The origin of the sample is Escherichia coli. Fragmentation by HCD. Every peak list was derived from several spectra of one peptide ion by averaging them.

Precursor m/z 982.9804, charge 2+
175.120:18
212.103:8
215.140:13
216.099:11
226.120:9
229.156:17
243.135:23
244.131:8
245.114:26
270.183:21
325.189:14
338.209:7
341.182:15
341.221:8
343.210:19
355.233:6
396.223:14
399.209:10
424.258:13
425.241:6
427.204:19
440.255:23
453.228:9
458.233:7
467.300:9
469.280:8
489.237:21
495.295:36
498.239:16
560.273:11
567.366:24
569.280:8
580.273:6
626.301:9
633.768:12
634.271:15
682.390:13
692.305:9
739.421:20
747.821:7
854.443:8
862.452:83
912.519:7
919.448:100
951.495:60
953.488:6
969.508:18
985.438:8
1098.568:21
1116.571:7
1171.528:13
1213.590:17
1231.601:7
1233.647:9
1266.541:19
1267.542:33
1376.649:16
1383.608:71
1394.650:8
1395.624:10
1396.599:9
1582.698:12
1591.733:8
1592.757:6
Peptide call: VGIIAQPDWSSKDDFMR
Estimated probability: 90%
Chemical formula: C87H133N23O27S | Explained intensity: 15%
Peak assignments: 175.120 [y1], 270.183 [b3], 453.228 [y3], 692.305 [y11^2], 747.821 [y12-NH3^2], 985.438 [y8], 1171.528 [y9], 1383.608 [y11], 1582.698 [y13]